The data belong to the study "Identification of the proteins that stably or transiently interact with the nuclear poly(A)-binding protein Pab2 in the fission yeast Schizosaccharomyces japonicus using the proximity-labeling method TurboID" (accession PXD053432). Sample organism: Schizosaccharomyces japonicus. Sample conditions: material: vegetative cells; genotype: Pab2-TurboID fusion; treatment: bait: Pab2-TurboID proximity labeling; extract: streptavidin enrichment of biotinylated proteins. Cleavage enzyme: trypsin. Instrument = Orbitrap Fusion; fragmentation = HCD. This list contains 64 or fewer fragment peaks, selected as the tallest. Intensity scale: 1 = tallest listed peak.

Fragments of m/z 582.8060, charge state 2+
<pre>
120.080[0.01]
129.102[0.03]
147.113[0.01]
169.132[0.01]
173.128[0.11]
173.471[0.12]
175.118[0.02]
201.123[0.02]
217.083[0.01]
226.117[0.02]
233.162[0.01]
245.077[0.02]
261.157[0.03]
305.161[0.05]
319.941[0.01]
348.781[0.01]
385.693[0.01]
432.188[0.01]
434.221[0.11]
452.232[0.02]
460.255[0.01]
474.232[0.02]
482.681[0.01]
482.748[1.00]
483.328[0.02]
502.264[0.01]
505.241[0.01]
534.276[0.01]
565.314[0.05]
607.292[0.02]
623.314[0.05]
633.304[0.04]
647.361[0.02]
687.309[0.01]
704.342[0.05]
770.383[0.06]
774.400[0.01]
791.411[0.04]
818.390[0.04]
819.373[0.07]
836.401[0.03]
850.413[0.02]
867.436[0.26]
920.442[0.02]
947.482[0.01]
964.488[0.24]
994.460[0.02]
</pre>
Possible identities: {"SLPPFYQANK": "99%"}
Mods: none
Molecular formula: C55H81N13O15
Precursor mass error: -0.1 ppm
Intensity explained: 76%
Protein: Reticulon-like protein (rtn1, B6JZ25)
Position in protein: 369-378
Organism: Schizosaccharomyces japonicus
Precursor neutral mass: 1163.597 Da
Order not shown by the fragments: S1-L2, Q7-A8
Peaks accounted for: y1+ (147.113), y2+ (261.157), y4+ (460.255), y5+ (623.314), y6+ (770.383), y6++ (385.693), y7+ (867.436), y7++ (434.221), y8+ (964.488), y8++ (482.748), b2+ (201.123), y1-H2O+ (129.102), y7-NH3+ (850.413), y8-NH3++ (474.232), a2+ (173.128), internal PPFY (505.241), internal PFYQA (607.292), internal PPFYQ (633.304), internal PPFYQA (704.342), Imm-F (120.080)